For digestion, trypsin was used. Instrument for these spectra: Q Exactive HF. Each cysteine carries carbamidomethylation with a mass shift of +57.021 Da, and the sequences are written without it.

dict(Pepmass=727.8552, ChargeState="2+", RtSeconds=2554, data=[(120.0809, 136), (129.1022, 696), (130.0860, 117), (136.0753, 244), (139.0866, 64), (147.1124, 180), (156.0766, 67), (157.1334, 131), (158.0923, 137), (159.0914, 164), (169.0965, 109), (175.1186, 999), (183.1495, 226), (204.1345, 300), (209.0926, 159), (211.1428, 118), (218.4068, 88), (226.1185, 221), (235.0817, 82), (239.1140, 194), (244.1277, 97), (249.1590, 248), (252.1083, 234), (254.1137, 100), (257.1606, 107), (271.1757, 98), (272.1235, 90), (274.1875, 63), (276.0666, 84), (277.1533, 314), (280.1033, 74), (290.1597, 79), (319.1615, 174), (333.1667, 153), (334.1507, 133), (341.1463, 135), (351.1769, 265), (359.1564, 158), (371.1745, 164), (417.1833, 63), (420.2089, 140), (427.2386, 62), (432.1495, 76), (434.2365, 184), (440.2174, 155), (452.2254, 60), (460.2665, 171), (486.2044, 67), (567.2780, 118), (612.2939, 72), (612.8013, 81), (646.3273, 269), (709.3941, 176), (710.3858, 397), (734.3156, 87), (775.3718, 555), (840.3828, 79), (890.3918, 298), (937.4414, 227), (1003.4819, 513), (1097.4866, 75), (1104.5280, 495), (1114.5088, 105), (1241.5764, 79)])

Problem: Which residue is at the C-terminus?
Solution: Arginine (R).

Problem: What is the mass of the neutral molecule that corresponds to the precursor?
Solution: (m/z − 1.00728) × 2 = 1453.696 Da.

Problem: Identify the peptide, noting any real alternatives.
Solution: VNHTLDEGEWVR 99%

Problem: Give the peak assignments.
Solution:
- y1-NH3+, 158.0923
- Imm-W, 159.0914
- y1+, 175.1186
- y2-NH3+, 257.1606
- y2+, 274.1875
- b3-H2O+, 333.1667
- b3-NH3+, 334.1507
- b3+, 351.1769
- b4+, 452.2254
- y3+, 460.2665
- y10-H2O++, 612.2939
- y10-H2O++ isotope, 612.8013
- y5+, 646.3273
- y6+, 775.3718
- y7+, 890.3918
- y8+, 1003.4819
- y9+, 1104.5280
- y10+, 1241.5764

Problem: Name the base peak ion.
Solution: The ion y1+ accounts for m/z 175.1186: the last residue (R), charge 1+.

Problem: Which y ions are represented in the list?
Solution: y1, y2, y3, y5, y6, y7, y8, y9 and y10.

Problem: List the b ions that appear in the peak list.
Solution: b3 and b4.